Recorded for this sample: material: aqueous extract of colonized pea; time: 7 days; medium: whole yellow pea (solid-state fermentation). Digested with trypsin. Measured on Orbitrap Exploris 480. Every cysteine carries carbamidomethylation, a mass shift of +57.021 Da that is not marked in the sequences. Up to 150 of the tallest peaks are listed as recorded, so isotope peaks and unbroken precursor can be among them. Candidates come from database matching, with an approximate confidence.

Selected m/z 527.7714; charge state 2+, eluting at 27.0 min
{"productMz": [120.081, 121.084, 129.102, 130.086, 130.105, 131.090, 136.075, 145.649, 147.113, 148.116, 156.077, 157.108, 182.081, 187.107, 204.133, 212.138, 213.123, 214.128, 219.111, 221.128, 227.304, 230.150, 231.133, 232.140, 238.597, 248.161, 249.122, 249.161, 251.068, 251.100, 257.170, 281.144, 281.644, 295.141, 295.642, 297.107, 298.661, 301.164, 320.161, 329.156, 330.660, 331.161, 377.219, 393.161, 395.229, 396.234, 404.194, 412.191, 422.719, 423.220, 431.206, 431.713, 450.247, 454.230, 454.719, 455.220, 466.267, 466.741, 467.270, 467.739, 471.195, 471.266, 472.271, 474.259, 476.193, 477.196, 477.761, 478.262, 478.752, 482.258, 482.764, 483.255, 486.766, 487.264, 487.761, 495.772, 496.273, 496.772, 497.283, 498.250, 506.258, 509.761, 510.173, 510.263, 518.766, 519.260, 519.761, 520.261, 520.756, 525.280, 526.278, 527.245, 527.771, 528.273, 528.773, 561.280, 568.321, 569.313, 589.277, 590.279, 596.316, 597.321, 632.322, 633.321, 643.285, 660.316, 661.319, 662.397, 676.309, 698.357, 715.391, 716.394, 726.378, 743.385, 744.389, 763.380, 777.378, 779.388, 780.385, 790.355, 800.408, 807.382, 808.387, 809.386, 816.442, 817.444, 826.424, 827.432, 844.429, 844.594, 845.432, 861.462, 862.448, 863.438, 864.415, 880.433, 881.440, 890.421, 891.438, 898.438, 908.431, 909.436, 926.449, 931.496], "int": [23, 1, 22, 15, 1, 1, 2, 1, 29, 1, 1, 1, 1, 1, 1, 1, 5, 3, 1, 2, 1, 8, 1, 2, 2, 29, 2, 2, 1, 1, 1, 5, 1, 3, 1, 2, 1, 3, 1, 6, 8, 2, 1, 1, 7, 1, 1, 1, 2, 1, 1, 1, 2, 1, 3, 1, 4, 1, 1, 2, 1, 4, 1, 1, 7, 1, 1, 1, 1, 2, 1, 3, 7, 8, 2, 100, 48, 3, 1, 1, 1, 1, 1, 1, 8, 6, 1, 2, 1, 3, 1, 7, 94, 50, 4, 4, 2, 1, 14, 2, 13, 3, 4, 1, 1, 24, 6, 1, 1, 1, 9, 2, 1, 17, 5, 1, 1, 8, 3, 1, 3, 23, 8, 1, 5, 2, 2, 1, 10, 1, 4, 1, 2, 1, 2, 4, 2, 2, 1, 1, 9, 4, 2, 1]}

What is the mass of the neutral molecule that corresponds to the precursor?
Multiplying (m/z − 1.00728) by 2 gives a neutral mass of 1053.528 Da.

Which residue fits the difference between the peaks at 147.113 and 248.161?
Gap of 101.048 observed, consistent with residue mass 101.048 for threonine (T).

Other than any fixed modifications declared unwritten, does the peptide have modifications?
Yes. Modification list: oxidation on M4.

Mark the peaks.
147.11 (y1 +K) | 248.16 (y2 +T) | 395.23 (y3 +F) | 466.27 (y4 +A) | 898.44 (y8) | 329.16 (b3 +RGD) | 476.19 (b4 +M[Oxidation]) | 238.60 (b4++) | 589.28 (b5 +I) | 295.14 (b5++) | 660.32 (b6 +A) | 330.66 (b6++) | 807.38 (b7 +F) | 404.19 (b7++) | 908.43 (b8 +T) | 454.72 (b8++) | 129.10 (y1-H2O) | 130.09 (y1-NH3) | 230.15 (y2-H2O) | 231.13 (y2-NH3) | 377.22 (y3-H2O) | 880.43 (y8-H2O) | 525.28 (b5-CH4SO) | 596.32 (b6-CH4SO) | 643.29 (b6-NH3) | 743.39 (b7-CH4SO) | 790.36 (b7-NH3) | 844.43 (b8-CH4SO) | 890.42 (b8-H2O) | 301.16 (a3) | 561.28 (a5) | 632.32 (a6) | 779.39 (a7) | 495.77 (prec-CH4SO++) | 518.77 (prec-H2O++) | 519.26 (prec-NH3++) | 527.77 (prec++) | 219.11 (internal AF) | 221.13 (internal FT-CO) | 249.12 (internal FT) | 320.16 (internal AFT) | 120.08 (immonium F) | 121.08 (immonium F M+1) | 130.11 (y1-H2O M+1) | 131.09 (y1-NH3 M+1) | 148.12 (y1 M+1) | 249.16 (y2 M+1) | 295.64 (b5++ M+1) | 331.16 (b6++ M+1) | 396.23 (y3 M+1) | 455.22 (b8++ M+1) | 467.27 (y4 M+1) | 477.20 (b4 M+1) | 496.27 (prec-CH4SO++ M+1) | 496.77 (prec-CH4SO++ M+2) | 519.76 (prec-NH3++ M+1) | 528.27 (prec++ M+1) | 528.77 (prec++ M+2) | 590.28 (b5 M+1) | 597.32 (b6-CH4SO M+1) | 633.32 (a6 M+1) | 661.32 (b6 M+1) | 744.39 (b7-CH4SO M+1) | 780.39 (a7 M+1) | 808.39 (b7 M+1) | 809.39 (b7 M+2) | 845.43 (b8-CH4SO M+1) | 881.44 (y8-H2O M+1) | 909.44 (b8 M+1)

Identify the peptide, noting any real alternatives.
RGDM[Oxidation]IAFTK
Confidence: 99%

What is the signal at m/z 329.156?
Peak at m/z 329.156, assigned b3: the first 3 residues (RGD), charge 1+.

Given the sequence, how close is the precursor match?
The calculated m/z equals 527.7711; accordingly, the error equals +0.5 ppm.